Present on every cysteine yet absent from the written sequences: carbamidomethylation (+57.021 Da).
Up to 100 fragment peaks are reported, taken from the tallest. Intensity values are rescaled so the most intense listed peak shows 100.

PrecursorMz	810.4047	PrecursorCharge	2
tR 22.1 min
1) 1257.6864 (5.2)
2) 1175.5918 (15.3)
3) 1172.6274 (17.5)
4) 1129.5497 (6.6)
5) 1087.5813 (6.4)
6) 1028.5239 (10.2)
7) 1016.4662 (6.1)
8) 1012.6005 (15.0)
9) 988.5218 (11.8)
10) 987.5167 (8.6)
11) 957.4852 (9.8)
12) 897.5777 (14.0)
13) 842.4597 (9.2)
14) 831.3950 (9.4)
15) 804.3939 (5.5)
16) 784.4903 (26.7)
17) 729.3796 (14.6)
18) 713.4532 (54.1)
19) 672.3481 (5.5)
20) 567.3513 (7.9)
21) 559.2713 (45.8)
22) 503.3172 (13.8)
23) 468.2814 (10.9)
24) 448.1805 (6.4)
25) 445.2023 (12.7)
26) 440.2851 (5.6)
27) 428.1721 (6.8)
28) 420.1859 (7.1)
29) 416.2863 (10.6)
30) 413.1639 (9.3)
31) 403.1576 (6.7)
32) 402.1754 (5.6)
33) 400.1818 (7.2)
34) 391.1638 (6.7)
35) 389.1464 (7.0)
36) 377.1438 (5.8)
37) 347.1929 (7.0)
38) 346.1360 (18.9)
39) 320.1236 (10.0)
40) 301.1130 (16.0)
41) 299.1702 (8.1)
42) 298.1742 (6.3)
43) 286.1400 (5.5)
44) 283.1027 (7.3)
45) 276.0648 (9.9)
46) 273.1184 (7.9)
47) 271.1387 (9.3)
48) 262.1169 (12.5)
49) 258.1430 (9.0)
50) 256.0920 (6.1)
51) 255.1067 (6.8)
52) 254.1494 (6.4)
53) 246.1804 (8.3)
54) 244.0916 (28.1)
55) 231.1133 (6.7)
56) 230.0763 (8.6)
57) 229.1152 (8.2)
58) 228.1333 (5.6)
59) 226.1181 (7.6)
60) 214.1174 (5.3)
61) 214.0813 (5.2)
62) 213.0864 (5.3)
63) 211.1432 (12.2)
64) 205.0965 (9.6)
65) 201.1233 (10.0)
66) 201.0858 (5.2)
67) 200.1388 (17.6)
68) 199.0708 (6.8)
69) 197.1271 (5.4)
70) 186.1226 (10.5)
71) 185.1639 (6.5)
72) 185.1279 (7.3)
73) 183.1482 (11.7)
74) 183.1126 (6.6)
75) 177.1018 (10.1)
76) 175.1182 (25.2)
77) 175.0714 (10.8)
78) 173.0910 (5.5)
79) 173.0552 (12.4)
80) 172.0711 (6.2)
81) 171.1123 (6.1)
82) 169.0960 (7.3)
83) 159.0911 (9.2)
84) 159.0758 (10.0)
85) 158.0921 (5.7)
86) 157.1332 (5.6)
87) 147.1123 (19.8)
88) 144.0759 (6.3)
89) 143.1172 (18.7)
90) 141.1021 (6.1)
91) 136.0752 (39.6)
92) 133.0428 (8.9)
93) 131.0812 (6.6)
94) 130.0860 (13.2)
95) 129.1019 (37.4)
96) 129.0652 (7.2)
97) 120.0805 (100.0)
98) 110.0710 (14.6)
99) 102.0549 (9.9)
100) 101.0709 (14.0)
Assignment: FGDGACDLAPLSGLVK
Estimated probability: 99%
Modified residues: only the fixed ones | Elemental formula: C71H114N18O23S | Calculated monoisotopic mass: 1618.8025 Da | Intensity explained: 41% | Bond coverage: 12 of 15 | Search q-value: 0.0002 | Observed mass: 1618.795 Da
Explained peaks: 120.0805 (imm(F)) | 129.1019 (y(1)-18) | 130.0860 (y(1)-17) | 133.0428 (imm(C(cam))) | 147.1123 (y(1)) | 177.1018 (a(2)) | 205.0965 (b(2)) | 230.0763 (internal-GDG) | 244.0916 (internal-DGA) | 246.1804 (y(2)) | 258.1430 (internal-LSG) | 298.1742 (internal-PLS) | 301.1130 (internal-GDGA) | 320.1236 (b(3)) | 377.1438 (b(4)) | 389.1464 (internal-CDL) | 416.2863 (y(4)) | 420.1859 (a(5)) | 440.2851 (y(9)-18^2+) | 448.1805 (b(5)) | 468.2814 (internal-PLSGL) | 503.3172 (y(5)) | 567.3513 (internal-PLSGLV) | 713.4532 (y(7)) | 784.4903 (y(8)) | 897.5777 (y(9)) | 1012.6005 (y(10)) | 1172.6274 (y(11))

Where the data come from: Protease for the digest: trypsin. MS instrument: Q Exactive HF | fragmentation: HCD.